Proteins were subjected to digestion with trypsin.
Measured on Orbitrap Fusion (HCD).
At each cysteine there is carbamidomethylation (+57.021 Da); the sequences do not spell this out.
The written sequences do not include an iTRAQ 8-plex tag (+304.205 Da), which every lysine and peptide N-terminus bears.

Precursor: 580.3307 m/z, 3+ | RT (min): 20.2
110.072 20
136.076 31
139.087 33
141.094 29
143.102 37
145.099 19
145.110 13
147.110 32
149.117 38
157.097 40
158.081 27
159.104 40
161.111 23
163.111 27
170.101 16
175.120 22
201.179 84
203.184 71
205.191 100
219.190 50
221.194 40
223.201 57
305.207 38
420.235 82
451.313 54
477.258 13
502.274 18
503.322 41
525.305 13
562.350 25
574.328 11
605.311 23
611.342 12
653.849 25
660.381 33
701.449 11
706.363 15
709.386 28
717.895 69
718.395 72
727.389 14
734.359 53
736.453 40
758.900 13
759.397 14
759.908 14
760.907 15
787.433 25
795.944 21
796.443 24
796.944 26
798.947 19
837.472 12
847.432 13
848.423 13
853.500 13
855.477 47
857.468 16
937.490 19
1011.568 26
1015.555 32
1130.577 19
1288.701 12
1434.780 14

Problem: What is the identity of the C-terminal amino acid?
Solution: K (lysine).

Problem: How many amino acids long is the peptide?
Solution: It has 10 residues.

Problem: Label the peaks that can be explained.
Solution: y1 at 451.313, y4 at 736.453, y6^2 at 503.322, y9^2 at 660.381, b1 at 420.235, b2 at 477.258, b3 at 605.311, b4 at 734.359, b5 at 847.432, b6^2 at 502.274, b9 at 1288.701, a4 at 706.363, precursor-H2O^3 at 574.328

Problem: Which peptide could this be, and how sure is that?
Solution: N(+0.98)GQEIRPSTK
Estimated confidence: near certain, 99%

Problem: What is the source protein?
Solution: Myosin-binding protein C, slow-type (MYBPC1, A0A4X1T308), residues 363 to 372 (not unique: other genes encoding it, 11).

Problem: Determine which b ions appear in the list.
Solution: b1, b2, b3, b4, b5, b6 and b9.

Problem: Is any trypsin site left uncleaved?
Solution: Missed sites: 0.

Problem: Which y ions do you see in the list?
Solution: y1, y4, y6 and y9.